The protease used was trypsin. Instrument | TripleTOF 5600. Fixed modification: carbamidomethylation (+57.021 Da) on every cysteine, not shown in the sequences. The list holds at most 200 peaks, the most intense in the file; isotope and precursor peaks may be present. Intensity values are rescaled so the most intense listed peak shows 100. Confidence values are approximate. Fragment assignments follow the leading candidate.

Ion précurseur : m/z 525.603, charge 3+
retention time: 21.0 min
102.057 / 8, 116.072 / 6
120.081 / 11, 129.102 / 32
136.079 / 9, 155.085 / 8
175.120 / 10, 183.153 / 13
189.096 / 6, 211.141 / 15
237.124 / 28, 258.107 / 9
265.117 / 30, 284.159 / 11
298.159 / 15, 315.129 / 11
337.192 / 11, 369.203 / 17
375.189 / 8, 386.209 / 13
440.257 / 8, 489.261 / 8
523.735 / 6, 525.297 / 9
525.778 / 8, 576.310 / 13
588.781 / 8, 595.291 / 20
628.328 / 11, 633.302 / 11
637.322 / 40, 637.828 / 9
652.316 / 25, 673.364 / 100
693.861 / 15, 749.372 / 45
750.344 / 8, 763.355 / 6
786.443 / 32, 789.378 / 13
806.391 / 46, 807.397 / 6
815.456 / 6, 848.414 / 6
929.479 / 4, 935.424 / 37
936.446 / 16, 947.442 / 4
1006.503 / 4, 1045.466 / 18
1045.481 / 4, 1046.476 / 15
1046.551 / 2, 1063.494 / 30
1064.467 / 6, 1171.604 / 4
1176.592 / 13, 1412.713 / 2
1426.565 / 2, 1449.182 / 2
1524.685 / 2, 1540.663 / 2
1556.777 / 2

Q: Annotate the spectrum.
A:
y1 +R: 175.120
y3 +GH: 369.203
y5 +PE: 595.291
y6 +G: 652.316
y7 +P: 749.372
y7^2+: 375.189
y8 +G: 806.391
y9 +E: 935.424
y10 +Q: 1063.494
y11 +I: 1176.592
y11^2+: 588.781
y12^2+ +P: 637.322
y13^2+ +L: 693.861
y8-NH3: 789.378
y10-H2O: 1045.481
y10-NH3^2+: 523.735
b3-H2O: 284.159
int QE: 258.107
int QEG: 315.129
y12^2+ M+1: 637.828
y8 M+1: 807.397

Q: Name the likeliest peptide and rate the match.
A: STLPIQEGPGPEGHR, almost certain, 99%

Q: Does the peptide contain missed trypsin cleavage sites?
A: Count: 0.

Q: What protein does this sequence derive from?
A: Coronin (A0A8C1YPA1), residues 674 to 688; the same sequence is also encoded elsewhere (other genes: 19).

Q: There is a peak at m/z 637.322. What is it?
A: m/z 637.322 is assigned as y12^2+, that is, the last 12 residues (PIQEGPGPEGHR), charge 2+.